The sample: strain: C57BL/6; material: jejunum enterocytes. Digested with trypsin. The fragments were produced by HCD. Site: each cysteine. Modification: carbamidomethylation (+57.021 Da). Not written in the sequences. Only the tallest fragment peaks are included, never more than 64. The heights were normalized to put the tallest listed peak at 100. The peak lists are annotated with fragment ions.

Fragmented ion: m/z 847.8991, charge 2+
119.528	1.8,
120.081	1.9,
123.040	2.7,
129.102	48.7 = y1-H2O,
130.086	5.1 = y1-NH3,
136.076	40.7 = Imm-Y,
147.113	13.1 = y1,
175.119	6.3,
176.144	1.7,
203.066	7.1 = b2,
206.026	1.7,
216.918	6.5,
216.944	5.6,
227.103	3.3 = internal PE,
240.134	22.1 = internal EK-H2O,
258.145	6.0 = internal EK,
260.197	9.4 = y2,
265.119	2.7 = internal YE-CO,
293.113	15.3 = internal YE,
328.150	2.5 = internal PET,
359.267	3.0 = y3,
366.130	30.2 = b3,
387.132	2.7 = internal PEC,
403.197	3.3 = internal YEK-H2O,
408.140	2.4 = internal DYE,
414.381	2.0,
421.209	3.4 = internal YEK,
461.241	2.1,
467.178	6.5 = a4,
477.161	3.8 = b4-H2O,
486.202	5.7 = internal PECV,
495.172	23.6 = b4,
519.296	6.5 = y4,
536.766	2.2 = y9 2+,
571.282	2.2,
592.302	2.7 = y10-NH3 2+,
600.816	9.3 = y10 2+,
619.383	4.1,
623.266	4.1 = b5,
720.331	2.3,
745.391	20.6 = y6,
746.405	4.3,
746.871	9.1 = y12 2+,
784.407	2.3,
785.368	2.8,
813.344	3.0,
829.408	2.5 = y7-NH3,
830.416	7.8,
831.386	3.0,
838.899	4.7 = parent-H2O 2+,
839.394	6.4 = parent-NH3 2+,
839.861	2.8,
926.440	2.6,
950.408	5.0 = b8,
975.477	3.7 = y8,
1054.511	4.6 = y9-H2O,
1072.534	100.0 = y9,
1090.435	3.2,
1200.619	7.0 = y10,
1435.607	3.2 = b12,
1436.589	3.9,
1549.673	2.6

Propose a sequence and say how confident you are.
SDYEKPETPECVLK
Match confidence: 0.99

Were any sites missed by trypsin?
It has none.

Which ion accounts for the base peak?
At m/z 1072.534: y9, corresponding to the last 9 residues (PETPECVLK), charge 1+.

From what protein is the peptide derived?
Bifunctional 3'-phosphoadenosine 5'-phosphosulfate synthase 2 (Papss2, O88428), residues 181 to 194 (other genes whose proteins hold it: 1).